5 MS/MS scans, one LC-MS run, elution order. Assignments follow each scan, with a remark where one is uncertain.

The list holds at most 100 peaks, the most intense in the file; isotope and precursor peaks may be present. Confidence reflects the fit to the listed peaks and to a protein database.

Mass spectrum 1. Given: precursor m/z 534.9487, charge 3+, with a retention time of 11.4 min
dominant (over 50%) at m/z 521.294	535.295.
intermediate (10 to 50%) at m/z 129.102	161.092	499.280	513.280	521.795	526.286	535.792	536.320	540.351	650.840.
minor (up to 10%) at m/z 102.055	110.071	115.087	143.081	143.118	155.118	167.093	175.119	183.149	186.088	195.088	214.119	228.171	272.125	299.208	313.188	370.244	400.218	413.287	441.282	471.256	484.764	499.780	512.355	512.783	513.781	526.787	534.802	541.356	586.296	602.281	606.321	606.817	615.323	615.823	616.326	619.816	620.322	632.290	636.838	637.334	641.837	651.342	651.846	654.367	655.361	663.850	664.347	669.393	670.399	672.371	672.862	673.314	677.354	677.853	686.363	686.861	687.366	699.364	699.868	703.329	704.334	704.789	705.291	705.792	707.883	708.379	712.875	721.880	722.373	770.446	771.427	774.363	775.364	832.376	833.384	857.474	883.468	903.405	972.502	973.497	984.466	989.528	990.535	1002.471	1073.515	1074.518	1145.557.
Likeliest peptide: no confident match

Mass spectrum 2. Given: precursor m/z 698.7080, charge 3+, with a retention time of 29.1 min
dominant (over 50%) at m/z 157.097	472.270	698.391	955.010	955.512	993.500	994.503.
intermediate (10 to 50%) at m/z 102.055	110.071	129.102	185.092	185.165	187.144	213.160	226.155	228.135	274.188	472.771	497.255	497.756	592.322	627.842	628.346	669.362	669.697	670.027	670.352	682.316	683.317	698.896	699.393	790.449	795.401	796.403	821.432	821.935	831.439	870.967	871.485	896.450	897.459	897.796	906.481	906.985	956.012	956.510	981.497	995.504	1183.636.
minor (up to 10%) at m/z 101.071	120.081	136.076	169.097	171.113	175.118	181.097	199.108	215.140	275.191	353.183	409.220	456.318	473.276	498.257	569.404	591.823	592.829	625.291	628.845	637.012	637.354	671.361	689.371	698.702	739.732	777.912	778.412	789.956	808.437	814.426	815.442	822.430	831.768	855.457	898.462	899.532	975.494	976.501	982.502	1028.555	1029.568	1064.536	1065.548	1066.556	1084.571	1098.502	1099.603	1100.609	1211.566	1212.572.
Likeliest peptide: unidentified

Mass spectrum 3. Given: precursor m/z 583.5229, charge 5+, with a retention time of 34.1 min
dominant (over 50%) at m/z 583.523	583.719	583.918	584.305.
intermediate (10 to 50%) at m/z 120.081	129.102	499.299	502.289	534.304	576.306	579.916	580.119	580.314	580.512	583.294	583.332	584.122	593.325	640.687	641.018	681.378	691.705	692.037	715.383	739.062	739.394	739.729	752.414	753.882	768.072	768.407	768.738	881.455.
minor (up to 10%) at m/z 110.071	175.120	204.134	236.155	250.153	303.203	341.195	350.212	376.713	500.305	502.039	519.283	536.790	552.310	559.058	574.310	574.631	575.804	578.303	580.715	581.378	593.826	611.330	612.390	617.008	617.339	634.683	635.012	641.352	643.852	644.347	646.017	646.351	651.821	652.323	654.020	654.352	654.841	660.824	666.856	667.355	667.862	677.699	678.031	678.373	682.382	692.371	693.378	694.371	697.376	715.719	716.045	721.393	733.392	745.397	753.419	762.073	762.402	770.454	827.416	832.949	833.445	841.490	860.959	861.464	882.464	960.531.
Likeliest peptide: no peptide assigned

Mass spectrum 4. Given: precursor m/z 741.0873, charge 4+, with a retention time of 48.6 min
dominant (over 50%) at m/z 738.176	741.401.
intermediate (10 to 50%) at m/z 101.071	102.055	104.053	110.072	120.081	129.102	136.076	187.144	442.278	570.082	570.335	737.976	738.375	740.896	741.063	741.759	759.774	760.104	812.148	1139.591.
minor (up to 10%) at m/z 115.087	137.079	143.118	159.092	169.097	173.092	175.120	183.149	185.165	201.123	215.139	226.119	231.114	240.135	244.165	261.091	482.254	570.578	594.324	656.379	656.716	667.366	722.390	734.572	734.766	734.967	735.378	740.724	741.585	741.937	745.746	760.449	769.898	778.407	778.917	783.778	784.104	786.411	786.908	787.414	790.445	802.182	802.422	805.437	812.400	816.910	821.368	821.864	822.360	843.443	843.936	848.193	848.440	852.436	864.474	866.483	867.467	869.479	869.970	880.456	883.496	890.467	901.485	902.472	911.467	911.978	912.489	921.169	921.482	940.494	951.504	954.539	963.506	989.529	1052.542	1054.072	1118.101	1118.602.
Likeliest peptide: no peptide assigned

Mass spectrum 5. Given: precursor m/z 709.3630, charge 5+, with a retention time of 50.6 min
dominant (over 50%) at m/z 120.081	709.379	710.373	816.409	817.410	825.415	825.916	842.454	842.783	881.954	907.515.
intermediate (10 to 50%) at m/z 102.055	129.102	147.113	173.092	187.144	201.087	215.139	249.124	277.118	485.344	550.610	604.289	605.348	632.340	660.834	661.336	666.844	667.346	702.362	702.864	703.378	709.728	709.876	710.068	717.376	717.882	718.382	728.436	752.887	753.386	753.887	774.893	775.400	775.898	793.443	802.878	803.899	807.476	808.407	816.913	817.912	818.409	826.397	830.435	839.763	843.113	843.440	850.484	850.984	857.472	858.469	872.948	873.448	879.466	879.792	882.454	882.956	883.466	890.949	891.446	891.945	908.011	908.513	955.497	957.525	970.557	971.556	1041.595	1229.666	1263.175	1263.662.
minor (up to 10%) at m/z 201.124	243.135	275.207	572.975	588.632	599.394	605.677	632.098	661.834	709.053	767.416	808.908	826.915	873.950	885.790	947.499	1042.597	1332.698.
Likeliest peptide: unknown

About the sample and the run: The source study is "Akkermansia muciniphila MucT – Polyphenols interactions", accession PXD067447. Sample species: Akkermansia muciniphila ATCC BAA-835. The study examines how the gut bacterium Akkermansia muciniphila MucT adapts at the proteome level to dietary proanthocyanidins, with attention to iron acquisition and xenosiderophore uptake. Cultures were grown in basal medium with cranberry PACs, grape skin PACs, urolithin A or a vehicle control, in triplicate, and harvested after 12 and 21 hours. Sample conditions: strain: MucT (ATCC BAA-835); material: cells; medium: basal medium; treatment: vehicle control; time: 12 h. Protease for the digest: trypsin. Acquired on Orbitrap Exploris 480 with HCD.